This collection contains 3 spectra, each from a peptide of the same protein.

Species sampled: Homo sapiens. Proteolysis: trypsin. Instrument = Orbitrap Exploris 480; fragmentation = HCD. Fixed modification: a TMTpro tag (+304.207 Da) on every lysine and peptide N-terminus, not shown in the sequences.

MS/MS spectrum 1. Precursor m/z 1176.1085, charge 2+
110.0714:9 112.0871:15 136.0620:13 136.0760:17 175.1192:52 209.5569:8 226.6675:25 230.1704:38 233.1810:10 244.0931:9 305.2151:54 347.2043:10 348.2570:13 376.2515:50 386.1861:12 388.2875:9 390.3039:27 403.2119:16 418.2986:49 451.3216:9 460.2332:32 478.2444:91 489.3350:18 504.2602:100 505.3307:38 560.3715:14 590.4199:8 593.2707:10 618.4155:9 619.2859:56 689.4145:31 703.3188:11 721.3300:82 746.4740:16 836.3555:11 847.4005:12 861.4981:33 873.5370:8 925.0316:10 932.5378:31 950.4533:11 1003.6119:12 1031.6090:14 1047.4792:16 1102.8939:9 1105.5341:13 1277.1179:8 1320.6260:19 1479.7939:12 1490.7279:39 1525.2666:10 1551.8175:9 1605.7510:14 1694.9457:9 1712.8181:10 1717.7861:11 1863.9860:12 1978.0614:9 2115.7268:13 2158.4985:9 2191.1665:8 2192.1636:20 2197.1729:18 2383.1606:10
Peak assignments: 175.1192 = y(1)+, 347.2043 = y(3)+, 478.2444 = y(4)+, 593.2707 = y(5)+, 721.3300 = y(6)+, 836.3555 = y(7)+, 1105.5341 = y(10)+, 1320.6260 = y(12)+, 1490.7279 = y(14)+, 1605.7510 = y(15)+, 418.2986 = b(1)+, 505.3307 = b(2)+, 618.4155 = b(3)+, 746.4740 = b(4)+, 861.4981 = b(5)+, 932.5378 = b(6)+, 1031.6090 = b(7)+, 460.2332 = y(4)-H2O+, 703.3188 = y(6)-H2O+, 390.3039 = a(1)+, 590.4199 = a(3)+, 1003.6119 = a(7)+, 244.0931 = int. QD, 112.0871 = R-NH3 immonium, 305.2151 = intact tag
Rank 1: LSLQDAVSQGVIDQDMATR [confident, 99%]

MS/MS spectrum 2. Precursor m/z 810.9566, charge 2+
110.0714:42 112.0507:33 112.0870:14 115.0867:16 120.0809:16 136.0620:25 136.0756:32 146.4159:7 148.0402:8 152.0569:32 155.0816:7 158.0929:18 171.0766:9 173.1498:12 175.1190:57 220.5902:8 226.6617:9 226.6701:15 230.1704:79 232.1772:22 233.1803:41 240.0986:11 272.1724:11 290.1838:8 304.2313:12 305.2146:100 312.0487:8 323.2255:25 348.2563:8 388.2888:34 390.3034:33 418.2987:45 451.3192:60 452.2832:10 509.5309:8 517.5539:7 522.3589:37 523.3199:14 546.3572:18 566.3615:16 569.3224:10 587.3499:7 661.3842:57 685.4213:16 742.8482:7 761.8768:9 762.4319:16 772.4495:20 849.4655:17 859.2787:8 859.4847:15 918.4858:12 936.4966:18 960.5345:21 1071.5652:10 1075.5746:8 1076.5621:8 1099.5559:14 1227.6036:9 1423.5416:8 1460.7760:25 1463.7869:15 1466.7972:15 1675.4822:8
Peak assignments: 451.3192 = y(1)+, 522.3589 = y(2)+, 685.4213 = y(3)+, 772.4495 = y(4)+, 859.4847 = y(5)+, 960.5345 = y(6)+, 418.2987 = b(1)+, 546.3572 = b(2)+, 661.3842 = b(3)+, 762.4319 = b(4)+, 849.4655 = b(5)+, 936.4966 = b(6)+, 1099.5559 = b(7)+, 918.4858 = b(6)-H2O+, 390.3034 = a(1)+, 1071.5652 = a(7)+, 136.0756 = Y immonium, 305.2146 = intact tag
Rank 1: LQDTSSYAK [confident, 99%]

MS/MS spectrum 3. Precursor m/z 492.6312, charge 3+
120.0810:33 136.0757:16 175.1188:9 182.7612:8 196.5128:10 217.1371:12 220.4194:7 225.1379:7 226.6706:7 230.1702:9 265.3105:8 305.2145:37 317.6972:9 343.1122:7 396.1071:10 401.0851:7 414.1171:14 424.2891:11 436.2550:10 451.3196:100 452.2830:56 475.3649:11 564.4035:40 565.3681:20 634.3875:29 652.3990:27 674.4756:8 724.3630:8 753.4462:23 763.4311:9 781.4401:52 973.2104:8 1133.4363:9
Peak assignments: 451.3196 = y(1)+, 564.4035 = y(2)+, 452.2830 = b(1)+, 565.3681 = b(2)+, 652.3990 = b(3)+, 781.4401 = b(4)+, 634.3875 = b(3)-H2O+, 763.4311 = b(4)-H2O+, 424.2891 = a(1)+, 753.4462 = a(4)+, 120.0810 = F immonium, 305.2145 = intact tag
Rank 1: FLSEMLK [confident, 99%]

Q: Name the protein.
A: Desmoplakin (DSP, P15924).